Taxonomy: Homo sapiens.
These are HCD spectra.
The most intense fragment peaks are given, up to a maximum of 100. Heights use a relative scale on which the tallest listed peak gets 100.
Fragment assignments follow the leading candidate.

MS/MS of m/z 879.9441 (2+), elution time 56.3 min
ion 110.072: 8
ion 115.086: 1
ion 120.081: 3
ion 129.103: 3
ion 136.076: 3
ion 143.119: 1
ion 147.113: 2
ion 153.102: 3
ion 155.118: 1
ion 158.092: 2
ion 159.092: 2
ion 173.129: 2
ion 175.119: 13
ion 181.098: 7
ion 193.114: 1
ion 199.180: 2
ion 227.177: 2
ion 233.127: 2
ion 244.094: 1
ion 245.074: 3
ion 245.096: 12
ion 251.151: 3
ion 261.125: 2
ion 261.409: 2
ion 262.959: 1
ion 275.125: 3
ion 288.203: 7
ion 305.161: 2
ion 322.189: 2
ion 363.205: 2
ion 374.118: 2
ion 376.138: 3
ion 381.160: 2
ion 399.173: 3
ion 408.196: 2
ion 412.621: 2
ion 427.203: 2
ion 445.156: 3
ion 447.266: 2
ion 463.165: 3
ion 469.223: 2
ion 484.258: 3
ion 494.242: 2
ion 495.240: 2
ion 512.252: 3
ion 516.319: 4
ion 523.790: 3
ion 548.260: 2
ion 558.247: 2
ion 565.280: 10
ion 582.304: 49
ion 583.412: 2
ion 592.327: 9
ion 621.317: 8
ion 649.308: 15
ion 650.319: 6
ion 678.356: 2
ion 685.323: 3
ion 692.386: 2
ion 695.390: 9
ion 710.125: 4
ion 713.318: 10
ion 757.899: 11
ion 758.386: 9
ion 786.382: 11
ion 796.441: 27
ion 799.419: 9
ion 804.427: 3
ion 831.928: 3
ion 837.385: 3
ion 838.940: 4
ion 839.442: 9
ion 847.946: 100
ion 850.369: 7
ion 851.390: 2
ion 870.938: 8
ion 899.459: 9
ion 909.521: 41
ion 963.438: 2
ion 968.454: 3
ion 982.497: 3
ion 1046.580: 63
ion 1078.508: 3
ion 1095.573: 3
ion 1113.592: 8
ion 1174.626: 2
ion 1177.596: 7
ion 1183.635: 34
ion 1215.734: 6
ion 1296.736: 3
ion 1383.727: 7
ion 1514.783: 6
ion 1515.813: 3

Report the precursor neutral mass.
Multiplying (m/z − 1.00728) by 2 gives a neutral mass of 1757.874 Da.

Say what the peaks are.
y1 = 175.12, y2 = 322.19, y4 = 582.30, y5 = 695.39, y6 = 796.44, y7 = 909.52, y8 = 1046.58, y8(2+) = 523.79, y9 = 1183.64, y9(2+) = 592.33, y10 = 1296.74, y11 = 1383.73, y11(2+) = 692.39, y12 = 1514.78, y12(2+) = 757.90, b2 = 245.10, b3 = 376.14, b4 = 463.17, b6 = 713.32, b7 = 850.37, b8 = 963.44, b10 = 1177.60, y1-NH3 = 158.09, y2-NH3 = 305.16, y4-NH3 = 565.28, y5-NH3 = 678.36, b2-CH4SO = 181.10, b4-CH4SO = 399.17, b4-H2O = 445.16, b5-CH4SO = 512.25, b5-H2O = 558.25, b8-CH4SO = 899.46, b10-CH4SO = 1113.59, precursor-CH4SO(2+) = 847.95, precursor-H2O(2+) = 870.94, PY-CO internal = 233.13, LH internal = 251.15, PY internal = 261.13, HH internal = 275.13, PYF internal = 408.20, MSLH internal = 469.22, imm(H) = 110.07, imm(F) = 120.08, imm(Y) = 136.08

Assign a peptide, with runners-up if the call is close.
PM(+15.99)MSLHHLTIPYFR, very strong, 99%